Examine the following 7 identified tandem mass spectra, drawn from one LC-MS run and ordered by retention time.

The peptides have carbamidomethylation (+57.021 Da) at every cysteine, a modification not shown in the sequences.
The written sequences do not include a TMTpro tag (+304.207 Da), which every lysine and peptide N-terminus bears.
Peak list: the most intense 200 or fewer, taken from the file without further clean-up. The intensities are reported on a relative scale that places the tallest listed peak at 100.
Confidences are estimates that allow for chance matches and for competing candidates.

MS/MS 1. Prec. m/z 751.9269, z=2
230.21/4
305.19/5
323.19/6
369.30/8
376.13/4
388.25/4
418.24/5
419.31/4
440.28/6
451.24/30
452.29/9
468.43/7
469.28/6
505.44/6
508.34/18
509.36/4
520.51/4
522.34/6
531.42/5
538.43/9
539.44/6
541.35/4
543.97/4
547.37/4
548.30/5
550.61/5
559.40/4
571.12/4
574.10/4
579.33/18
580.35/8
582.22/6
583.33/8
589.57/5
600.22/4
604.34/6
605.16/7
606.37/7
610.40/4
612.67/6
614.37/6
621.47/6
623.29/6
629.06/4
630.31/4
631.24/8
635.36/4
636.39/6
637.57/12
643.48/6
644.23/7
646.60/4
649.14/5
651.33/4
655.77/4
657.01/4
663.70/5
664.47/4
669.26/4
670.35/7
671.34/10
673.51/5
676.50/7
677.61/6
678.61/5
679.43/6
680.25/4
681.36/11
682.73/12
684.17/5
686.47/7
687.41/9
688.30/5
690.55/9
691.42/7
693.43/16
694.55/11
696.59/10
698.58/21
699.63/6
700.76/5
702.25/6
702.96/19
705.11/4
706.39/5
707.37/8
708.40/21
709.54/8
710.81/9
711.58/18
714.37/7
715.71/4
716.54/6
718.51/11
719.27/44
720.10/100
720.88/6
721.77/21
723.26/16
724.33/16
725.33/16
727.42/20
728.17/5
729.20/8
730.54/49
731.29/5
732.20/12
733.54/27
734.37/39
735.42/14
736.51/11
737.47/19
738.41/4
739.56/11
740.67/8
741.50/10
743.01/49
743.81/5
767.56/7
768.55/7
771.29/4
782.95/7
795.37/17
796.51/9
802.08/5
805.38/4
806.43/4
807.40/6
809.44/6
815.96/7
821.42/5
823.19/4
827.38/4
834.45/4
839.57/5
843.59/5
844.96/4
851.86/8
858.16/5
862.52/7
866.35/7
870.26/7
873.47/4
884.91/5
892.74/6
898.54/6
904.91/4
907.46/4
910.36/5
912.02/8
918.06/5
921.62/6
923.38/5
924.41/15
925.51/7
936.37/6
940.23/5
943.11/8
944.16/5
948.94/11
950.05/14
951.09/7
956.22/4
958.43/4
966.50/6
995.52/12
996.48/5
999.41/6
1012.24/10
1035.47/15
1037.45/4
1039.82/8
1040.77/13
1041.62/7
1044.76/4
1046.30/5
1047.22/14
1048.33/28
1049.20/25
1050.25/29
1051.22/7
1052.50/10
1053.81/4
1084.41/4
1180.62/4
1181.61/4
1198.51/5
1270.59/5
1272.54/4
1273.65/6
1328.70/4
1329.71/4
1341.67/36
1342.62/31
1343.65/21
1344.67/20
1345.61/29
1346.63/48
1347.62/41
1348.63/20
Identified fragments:
m/z 451.24: y1
m/z 508.34: y2
m/z 579.33: y3
m/z 708.40: y4
m/z 582.22: b2
m/z 696.59: b3
m/z 795.37: b4
m/z 924.41: b5
m/z 995.52: b6
m/z 1052.50: b7
m/z 907.46: b5-NH3
m/z 440.28: a1
m/z 1035.47: y7 or b7-NH3
m/z 743.01: precursor-H2O++
m/z 452.29: y1 isotope
m/z 509.36: y2 isotope
m/z 580.35: y3 isotope
m/z 709.54: y4 isotope
m/z 796.51: b4 isotope
m/z 925.51: b5 isotope
m/z 996.48: b6 isotope
First choice: YNNVEAGK
How sure: good
Taxon: Homo sapiens

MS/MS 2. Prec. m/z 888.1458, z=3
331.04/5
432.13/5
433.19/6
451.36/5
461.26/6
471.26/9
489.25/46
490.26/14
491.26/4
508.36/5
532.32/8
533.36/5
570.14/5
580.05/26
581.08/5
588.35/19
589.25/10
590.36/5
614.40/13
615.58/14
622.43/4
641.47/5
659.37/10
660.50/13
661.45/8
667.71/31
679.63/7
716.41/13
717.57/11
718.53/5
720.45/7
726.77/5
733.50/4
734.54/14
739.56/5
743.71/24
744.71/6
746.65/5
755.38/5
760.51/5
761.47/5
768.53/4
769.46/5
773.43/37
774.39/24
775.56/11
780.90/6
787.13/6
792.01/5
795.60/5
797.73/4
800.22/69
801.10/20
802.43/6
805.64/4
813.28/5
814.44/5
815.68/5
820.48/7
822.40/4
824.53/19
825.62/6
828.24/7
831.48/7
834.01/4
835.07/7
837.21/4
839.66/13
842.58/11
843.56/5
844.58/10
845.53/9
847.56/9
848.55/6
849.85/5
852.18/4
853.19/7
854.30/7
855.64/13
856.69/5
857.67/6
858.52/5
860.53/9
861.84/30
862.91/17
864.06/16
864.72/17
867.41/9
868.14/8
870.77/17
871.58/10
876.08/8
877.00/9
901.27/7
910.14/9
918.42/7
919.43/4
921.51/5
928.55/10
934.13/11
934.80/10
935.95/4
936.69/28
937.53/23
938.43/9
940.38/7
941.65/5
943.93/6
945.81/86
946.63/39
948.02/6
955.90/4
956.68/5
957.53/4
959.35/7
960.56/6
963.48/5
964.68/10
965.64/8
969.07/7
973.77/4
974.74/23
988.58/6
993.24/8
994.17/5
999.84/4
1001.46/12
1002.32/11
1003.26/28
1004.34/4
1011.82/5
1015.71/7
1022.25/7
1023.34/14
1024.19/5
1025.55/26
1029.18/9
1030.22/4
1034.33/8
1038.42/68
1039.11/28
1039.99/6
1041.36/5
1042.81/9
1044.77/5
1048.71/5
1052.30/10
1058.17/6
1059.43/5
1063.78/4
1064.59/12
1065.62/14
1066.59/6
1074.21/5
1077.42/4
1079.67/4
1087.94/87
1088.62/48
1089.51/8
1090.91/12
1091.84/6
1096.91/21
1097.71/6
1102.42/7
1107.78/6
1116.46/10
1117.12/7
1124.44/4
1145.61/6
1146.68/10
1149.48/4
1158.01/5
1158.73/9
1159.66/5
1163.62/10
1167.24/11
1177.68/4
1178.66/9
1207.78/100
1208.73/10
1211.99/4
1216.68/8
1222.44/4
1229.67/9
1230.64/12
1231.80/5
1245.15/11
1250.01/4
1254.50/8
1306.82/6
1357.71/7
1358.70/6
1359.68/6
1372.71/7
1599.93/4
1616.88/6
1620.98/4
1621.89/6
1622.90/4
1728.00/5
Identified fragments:
m/z 489.25: y5
m/z 588.35: y6
m/z 659.37: y7
m/z 716.41: y8
m/z 773.43: y9
m/z 1064.59: y11
m/z 1177.68: y12
m/z 433.19: b1
m/z 532.32: b2
m/z 660.50: b3
m/z 1158.73: b8
m/z 1229.67: b9
m/z 1357.71: b10
m/z 800.22: b12++
m/z 1038.42: b17++
m/z 1087.94: b18++
m/z 1245.15: b22++
m/z 471.26: y5-H2O
m/z 734.54: b11-H2O++
m/z 1029.18: b17-H2O++
m/z 860.53: a5
m/z 945.81: y19++ or b14++
m/z 490.26: y5 isotope
m/z 774.39: y9 isotope
m/z 1358.70: b10 isotope
First choice: QVQLDAQAAQQLQYGGAVGTVGR
How sure: firm
Taxon: Homo sapiens

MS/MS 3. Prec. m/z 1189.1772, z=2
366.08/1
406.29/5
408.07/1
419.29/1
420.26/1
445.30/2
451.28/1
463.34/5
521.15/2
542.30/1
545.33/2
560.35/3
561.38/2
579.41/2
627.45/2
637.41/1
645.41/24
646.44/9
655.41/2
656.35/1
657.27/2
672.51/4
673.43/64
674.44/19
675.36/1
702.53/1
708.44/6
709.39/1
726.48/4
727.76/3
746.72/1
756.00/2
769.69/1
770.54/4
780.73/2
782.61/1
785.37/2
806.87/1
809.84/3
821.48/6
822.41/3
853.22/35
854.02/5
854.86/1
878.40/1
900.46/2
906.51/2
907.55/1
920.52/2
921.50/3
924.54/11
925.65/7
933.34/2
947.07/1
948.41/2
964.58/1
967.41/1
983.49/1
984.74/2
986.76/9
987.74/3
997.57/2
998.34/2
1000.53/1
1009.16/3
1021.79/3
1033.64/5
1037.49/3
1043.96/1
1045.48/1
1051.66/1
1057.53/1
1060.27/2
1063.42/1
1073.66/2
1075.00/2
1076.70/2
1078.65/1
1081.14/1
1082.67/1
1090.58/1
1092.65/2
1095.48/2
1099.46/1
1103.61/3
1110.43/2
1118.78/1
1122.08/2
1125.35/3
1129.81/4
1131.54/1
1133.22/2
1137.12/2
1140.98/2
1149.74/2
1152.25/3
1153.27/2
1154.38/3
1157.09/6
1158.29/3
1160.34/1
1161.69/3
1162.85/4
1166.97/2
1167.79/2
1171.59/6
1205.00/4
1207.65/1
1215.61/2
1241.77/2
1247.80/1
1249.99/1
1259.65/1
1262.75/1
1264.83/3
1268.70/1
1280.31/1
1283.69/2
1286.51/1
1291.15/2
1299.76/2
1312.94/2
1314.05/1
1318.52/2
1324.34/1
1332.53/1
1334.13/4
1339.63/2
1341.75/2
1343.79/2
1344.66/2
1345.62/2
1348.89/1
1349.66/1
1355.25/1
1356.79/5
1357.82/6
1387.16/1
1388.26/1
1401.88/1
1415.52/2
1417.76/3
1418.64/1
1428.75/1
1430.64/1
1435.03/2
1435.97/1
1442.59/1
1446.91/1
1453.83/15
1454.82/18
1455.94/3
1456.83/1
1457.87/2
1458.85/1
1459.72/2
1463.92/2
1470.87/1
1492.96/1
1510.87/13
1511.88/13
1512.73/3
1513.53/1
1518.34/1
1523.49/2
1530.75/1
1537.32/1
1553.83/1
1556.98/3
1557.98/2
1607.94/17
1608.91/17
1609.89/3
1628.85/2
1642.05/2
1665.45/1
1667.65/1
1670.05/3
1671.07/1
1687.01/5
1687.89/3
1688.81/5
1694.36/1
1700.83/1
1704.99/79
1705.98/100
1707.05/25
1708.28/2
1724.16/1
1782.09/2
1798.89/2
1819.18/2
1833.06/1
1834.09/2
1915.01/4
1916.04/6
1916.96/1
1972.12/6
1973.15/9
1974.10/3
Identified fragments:
m/z 545.33: y4
m/z 708.44: y5
m/z 821.48: y6
m/z 920.52: y7
m/z 1033.64: y8
m/z 1356.79: y11
m/z 1453.83: y12
m/z 1510.87: y13
m/z 756.00: y13++
m/z 1607.94: y14
m/z 1704.99: y15
m/z 853.22: y15++
m/z 1915.01: y17
m/z 1972.12: y18
m/z 986.76: y18++
m/z 406.29: b1
m/z 463.34: b2
m/z 560.35: b3
m/z 673.43: b4
m/z 770.54: b5
m/z 924.54: b7
m/z 1556.98: b13
m/z 1670.05: b14
m/z 1687.01: y15-H2O
m/z 655.41: b4-H2O
m/z 645.41: a4
m/z 656.35: b4-H2O isotope
m/z 674.44: b4 isotope
m/z 709.39: y5 isotope
m/z 822.41: y6 isotope
m/z 925.65: b7 isotope
m/z 1511.88: y13 isotope
m/z 1557.98: b13 isotope
m/z 1608.91: y14 isotope
m/z 1671.07: b14 isotope
m/z 1705.98: y15 isotope
m/z 1916.04: y17 isotope
First choice: TGPLPPGPPPEIVIYQELR
How sure: firm
Taxon: Homo sapiens

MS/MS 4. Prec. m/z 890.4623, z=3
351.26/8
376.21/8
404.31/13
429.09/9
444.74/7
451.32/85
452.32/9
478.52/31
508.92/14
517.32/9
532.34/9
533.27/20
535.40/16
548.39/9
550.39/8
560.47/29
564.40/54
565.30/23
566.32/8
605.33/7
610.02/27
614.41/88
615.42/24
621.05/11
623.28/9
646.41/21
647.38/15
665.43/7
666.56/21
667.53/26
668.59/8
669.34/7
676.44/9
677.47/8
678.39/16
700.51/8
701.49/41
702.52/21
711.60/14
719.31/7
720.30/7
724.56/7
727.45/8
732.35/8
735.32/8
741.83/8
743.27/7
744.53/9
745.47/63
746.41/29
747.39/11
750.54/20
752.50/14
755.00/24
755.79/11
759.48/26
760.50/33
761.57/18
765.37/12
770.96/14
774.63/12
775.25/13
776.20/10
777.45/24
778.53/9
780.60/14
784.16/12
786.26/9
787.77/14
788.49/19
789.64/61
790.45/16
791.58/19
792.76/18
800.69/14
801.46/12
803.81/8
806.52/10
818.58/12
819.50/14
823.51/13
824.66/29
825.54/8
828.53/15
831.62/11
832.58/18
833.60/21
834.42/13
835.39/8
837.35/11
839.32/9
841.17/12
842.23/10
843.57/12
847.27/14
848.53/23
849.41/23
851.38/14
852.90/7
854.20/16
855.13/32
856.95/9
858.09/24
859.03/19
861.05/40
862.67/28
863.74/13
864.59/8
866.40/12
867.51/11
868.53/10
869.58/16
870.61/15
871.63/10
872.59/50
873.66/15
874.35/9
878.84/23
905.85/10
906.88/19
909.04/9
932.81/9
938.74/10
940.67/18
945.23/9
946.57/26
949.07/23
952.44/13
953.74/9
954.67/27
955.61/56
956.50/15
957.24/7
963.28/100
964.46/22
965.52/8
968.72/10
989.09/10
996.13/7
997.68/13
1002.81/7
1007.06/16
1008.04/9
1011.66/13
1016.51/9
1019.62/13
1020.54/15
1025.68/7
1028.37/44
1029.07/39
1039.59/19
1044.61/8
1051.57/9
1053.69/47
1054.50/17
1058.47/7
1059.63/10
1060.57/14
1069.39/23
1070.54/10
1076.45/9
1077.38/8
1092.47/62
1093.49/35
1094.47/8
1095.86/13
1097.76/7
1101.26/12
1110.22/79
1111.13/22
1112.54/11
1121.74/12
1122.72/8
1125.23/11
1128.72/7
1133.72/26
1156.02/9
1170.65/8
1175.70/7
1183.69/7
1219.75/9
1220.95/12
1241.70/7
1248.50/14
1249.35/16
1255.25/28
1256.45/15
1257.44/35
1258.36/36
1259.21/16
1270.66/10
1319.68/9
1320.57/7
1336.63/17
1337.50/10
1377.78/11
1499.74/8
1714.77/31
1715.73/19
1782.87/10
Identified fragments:
m/z 451.32: y1
m/z 564.40: y2
m/z 701.49: y3
m/z 351.26: y3++
m/z 1016.51: y5
m/z 711.60: y8++
m/z 955.61: y12++
m/z 1069.39: y14++
m/z 404.31: b1
m/z 533.27: b2
m/z 760.50: b4
m/z 1377.78: b9
m/z 1782.87: b12
m/z 1053.69: b14++
m/z 1110.22: b15++
m/z 1128.72: y6-NH3
m/z 376.21: a1
m/z 1133.72: b7 or y15++
m/z 452.32: y1 isotope
m/z 565.30: y2 isotope
m/z 702.52: y3 isotope
m/z 761.57: b4 isotope
First choice: VENIEPFDEFEEWHLK
How sure: firm
Taxon: Homo sapiens

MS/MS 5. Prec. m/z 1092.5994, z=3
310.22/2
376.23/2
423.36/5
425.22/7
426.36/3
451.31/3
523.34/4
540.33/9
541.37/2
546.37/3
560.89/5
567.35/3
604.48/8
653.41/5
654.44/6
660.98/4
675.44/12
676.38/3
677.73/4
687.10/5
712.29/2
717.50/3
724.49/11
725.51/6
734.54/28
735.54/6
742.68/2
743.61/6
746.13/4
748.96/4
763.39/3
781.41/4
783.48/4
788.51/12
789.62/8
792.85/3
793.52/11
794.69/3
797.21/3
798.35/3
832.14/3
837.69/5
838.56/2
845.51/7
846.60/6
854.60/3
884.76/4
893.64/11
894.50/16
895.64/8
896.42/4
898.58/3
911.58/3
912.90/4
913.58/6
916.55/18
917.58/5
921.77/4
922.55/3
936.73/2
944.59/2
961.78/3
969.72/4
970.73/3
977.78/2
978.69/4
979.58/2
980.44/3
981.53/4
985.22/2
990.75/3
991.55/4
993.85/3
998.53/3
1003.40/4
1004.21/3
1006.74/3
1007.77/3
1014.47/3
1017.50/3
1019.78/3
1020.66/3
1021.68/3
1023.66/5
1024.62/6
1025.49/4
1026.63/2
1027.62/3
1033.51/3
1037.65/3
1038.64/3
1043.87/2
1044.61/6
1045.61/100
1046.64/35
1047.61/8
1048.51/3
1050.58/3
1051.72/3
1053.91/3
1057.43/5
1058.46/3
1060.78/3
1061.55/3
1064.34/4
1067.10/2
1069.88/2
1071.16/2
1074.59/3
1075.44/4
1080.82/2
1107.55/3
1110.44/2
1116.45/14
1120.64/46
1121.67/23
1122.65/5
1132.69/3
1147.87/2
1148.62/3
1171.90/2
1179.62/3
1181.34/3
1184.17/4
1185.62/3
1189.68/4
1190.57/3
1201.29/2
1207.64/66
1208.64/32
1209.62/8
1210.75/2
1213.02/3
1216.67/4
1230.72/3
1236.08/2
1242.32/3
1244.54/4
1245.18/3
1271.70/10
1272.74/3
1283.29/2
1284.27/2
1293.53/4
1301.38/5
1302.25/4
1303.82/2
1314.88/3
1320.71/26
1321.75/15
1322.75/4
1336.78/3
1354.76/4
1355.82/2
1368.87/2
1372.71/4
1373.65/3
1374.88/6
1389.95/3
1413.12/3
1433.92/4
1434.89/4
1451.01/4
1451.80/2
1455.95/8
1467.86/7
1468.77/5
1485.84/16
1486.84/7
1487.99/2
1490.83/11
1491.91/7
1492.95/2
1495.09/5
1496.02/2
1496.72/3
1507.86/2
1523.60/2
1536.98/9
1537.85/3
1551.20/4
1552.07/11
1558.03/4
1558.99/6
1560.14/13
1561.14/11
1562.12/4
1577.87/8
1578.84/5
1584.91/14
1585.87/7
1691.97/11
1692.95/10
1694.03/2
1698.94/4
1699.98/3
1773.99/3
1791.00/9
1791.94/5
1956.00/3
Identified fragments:
m/z 425.22: y3
m/z 540.33: y4
m/z 653.41: y5
m/z 724.49: y6
m/z 894.50: y8
m/z 1023.66: y9
m/z 1120.64: y10
m/z 1207.64: y11
m/z 604.48: y11++
m/z 1320.71: y12
m/z 1433.92: y13
m/z 1490.83: y14
m/z 1577.87: y15
m/z 1691.97: y16
m/z 1791.00: y17
m/z 1116.45: y21++
m/z 376.23: b1
m/z 546.37: b3
m/z 675.44: b4
m/z 788.51: b5
m/z 845.51: b6
m/z 916.55: b7
m/z 1045.61: b8
m/z 1271.70: b10
m/z 1372.71: b11
m/z 1485.84: b12
m/z 1584.91: b13
m/z 1698.94: b14
m/z 893.64: b15++
m/z 1956.00: b17
m/z 1189.68: y11-H2O
m/z 898.58: b7-H2O
m/z 1027.62: b8-H2O
m/z 1354.76: b11-H2O
m/z 1467.86: b12-H2O
m/z 426.36: y3 isotope
m/z 541.37: y4 isotope
m/z 676.38: b4 isotope
m/z 725.51: y6 isotope
m/z 895.64: y8 isotope
m/z 917.58: b7 isotope
m/z 1046.64: b8 isotope
m/z 1121.67: y10 isotope
m/z 1190.57: y11-H2O isotope
m/z 1208.64: y11 isotope
m/z 1272.74: b10 isotope
m/z 1321.75: y12 isotope
m/z 1355.82: b11-H2O isotope
m/z 1373.65: b11 isotope
m/z 1434.89: y13 isotope
m/z 1468.77: b12-H2O isotope
m/z 1486.84: b12 isotope
m/z 1491.91: y14 isotope
m/z 1578.84: y15 isotope
m/z 1585.87: b13 isotope
m/z 1692.95: y16 isotope
m/z 1699.98: b14 isotope
m/z 1791.94: y17 isotope
First choice: AGLELGAEPETIVNSGLISPEGLAIDHIR
How sure: firm
Taxon: Homo sapiens

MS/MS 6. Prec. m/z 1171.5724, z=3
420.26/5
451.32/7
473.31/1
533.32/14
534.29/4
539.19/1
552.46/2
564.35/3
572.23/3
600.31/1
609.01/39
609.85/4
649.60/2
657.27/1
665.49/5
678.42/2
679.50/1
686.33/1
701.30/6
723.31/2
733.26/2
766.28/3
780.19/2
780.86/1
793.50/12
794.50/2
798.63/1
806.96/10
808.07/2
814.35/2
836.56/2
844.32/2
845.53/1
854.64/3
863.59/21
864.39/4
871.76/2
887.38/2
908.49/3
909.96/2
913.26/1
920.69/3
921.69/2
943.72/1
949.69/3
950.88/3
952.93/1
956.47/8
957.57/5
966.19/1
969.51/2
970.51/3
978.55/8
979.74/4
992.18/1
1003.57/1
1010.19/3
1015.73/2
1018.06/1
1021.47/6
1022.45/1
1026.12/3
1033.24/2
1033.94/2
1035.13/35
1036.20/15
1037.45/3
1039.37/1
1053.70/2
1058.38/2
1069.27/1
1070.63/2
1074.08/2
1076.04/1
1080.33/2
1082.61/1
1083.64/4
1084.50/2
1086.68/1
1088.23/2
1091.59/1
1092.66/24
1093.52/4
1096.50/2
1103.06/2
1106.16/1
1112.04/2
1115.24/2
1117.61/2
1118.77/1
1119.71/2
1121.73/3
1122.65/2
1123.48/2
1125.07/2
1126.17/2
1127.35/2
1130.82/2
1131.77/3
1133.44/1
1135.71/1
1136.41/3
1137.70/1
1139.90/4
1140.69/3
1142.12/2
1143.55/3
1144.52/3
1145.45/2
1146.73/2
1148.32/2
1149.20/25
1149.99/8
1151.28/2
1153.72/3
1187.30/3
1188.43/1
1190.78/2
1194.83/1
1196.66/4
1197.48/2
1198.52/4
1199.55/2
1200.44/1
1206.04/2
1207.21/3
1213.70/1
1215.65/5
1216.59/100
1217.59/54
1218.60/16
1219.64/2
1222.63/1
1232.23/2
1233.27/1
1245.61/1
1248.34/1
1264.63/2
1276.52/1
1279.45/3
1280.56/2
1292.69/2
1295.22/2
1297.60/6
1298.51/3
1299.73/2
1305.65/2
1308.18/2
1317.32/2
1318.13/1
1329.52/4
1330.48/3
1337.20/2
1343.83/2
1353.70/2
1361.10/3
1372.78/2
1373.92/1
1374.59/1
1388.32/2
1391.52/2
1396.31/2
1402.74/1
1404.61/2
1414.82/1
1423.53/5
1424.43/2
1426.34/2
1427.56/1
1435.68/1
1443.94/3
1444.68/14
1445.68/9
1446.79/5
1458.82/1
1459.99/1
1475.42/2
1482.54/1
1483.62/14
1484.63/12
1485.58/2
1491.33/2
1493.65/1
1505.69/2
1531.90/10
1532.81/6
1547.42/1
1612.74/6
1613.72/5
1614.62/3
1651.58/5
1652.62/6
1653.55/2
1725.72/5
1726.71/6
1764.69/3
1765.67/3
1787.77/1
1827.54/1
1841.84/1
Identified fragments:
m/z 451.32: y1
m/z 564.35: y2
m/z 678.42: y3
m/z 956.47: y5
m/z 1119.71: y6
m/z 1216.59: y7
m/z 609.01: y7++
m/z 1444.68: y9
m/z 1015.73: y14++
m/z 420.26: b1
m/z 533.32: b2
m/z 908.49: b5
m/z 1196.66: b7
m/z 1297.60: b8
m/z 1483.62: b9
m/z 1612.74: b10
m/z 806.96: b10++
m/z 1725.72: b11
m/z 863.59: b11++
m/z 978.55: b13++
m/z 1035.13: b14++
m/z 1092.66: b15++
m/z 1149.20: b16++
m/z 1531.90: b22++
m/z 793.50: y4 or b4
m/z 534.29: b2 isotope
m/z 957.57: y5 isotope
m/z 1197.48: b7 isotope
m/z 1217.59: y7 isotope
m/z 1298.51: b8 isotope
m/z 1445.68: y9 isotope
m/z 1484.63: b9 isotope
m/z 1613.72: b10 isotope
m/z 1726.71: b11 isotope
First choice: DLPYDQCTWEIDDIDIPYYDNLK
How sure: firm
Taxon: Homo sapiens

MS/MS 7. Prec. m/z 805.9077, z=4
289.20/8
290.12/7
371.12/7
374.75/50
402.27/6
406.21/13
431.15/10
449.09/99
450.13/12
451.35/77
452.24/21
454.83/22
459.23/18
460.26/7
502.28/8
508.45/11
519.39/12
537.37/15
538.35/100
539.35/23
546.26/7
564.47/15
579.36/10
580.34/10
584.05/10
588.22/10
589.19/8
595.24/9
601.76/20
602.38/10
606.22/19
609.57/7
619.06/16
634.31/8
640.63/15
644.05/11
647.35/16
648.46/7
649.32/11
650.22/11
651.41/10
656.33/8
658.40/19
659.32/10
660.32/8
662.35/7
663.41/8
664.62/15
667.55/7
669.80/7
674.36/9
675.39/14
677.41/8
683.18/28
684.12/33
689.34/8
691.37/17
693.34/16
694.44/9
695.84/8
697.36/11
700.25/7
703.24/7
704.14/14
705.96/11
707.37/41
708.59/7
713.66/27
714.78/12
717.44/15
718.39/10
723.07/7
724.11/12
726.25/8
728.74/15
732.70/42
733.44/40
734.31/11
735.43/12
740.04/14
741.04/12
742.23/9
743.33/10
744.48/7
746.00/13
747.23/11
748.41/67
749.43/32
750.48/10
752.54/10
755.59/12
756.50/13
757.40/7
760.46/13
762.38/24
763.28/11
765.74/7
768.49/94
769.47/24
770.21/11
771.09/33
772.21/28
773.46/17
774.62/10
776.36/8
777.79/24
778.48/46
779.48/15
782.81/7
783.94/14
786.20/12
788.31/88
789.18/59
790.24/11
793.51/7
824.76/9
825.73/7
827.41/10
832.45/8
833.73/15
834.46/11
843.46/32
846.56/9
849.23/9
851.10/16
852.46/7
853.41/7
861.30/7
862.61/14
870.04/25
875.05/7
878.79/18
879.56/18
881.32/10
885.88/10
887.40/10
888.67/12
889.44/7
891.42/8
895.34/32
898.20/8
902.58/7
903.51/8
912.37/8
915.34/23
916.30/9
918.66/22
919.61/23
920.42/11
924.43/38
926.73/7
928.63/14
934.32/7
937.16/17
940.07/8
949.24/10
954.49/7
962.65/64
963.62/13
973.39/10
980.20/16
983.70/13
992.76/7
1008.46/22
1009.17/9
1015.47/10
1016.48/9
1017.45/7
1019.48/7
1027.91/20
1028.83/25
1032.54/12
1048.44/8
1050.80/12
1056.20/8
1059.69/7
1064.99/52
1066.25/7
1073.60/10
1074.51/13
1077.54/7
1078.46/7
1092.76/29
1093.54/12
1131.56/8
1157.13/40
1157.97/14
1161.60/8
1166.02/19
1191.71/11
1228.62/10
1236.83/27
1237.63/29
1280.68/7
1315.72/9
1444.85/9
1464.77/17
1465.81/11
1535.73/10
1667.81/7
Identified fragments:
m/z 451.35: y1
m/z 538.35: y2
m/z 748.41: y4
m/z 374.75: y4++
m/z 843.46: y11++
m/z 878.79: y12++
m/z 928.63: y13++
m/z 1074.51: y15++
m/z 546.26: b2
m/z 887.40: b5
m/z 1073.60: b7
m/z 1464.77: b10
m/z 1535.73: b11
m/z 768.49: b11++
m/z 898.20: b13++
m/z 962.65: b14++
m/z 1092.76: b16++
m/z 1157.13: b17++
m/z 634.31: y3-NH3
m/z 891.42: y5-NH3
m/z 1280.68: y8-NH3
m/z 452.24: y1 isotope
m/z 539.35: y2 isotope
m/z 749.43: y4 isotope
m/z 1465.81: b10 isotope
First choice: LQLLDGEYEVAMQEMEECPISK
How sure: firm
Taxon: Homo sapiens

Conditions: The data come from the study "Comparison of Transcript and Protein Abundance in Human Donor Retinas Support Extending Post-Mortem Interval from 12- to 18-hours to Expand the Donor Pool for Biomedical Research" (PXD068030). Taxon: Homo sapiens. The digesting enzyme was trypsin. Spectra from Orbitrap Eclipse, fragmentation method CID. Low-resolution MS/MS; allow 0.5 m/z on fragment masses.